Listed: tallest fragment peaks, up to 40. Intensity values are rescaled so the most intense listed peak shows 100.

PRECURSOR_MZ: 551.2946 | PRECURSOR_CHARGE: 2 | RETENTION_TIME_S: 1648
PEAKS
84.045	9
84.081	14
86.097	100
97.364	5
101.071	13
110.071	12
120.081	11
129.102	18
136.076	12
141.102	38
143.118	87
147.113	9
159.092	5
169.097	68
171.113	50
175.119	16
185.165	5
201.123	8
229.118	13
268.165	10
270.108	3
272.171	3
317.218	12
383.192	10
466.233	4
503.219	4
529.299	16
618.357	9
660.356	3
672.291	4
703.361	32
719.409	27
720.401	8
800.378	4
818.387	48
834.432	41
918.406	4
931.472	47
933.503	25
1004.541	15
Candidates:
1. AVIDSSPDGIK: confident, 99%
Modified residues: none; Formula: C47H80N12O18; Theoretical neutral mass: 1100.5714 Da; Mass error: +3.0 ppm; From protein: IrrE N-terminal-like domain-containing protein (Pden_0443, A1AZ63); Protein's organism: Paracoccus denitrificans; Measured neutral mass: 1100.575 Da; Stretches of unproven order: A1-V2, P7-D8, G9-I10
Peak labels:
147.113 y1
317.218 y3
529.299 y5
703.361 y7
818.387 y8
931.472 y9
171.113 b2
129.102 y1-H2O
800.378 y8-H2O
143.118 a2
201.123 ID-CO internal
229.118 ID internal
270.108 PDG internal
383.192 PDGI internal
84.081 K-NH3 immonium
86.097 L/I immonium

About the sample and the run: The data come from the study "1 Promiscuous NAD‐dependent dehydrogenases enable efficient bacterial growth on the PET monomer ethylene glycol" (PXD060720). Origin (species): Paracoccus denitrificans SD1. Experimental condition: material: cells. Proteins were cut into peptides with trypsin. Which instrument and fragmentation? Orbitrap Exploris 480 and HCD.